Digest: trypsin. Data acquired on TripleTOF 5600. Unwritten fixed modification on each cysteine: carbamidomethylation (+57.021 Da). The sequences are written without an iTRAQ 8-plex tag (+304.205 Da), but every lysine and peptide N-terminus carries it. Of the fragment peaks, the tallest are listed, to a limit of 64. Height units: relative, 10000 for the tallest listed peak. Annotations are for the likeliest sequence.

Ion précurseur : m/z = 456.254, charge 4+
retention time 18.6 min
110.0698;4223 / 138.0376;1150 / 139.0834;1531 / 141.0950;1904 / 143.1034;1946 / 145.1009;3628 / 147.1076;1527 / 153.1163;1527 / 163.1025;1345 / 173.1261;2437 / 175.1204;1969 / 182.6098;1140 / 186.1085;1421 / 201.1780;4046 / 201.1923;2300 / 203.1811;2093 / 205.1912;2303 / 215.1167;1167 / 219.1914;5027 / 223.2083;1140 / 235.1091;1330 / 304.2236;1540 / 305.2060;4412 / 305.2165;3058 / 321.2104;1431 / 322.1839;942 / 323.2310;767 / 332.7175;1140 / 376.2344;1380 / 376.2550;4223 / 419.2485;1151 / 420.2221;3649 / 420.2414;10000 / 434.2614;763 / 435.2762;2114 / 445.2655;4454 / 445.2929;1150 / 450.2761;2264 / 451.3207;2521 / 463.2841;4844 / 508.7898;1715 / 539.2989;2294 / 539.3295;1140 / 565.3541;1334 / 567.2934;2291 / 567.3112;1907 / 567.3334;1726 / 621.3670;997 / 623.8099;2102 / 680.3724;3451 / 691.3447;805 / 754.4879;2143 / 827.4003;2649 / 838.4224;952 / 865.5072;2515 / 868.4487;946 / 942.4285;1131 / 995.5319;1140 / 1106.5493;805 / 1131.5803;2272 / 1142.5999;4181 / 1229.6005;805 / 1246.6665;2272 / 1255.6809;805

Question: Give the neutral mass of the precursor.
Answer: 1820.987 Da, which is the difference m/z − 1.00728 multiplied by 4.

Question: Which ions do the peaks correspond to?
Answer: y1+ (175.1204), y2++ (304.2236), whole tag (305.2165), y3++ (332.7175), y8+++ (419.2485), b1+ (420.2414), a2+ (539.2989), b2+ (567.3112), b3+ (680.3724), y6+ (995.5319), y7+ (1142.5999), y8+ (1255.6809)

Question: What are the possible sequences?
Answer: DFLFESDGKR, 85% or ASLNDFDRFK with an M+1 precursor, 10%
The fragments do not clearly separate these candidates.

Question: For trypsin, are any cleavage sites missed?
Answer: 1 missed: after K9.

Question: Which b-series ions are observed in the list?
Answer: b1, b2 and b3.

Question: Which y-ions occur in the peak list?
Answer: y1, y2, y3, y6, y7 and y8.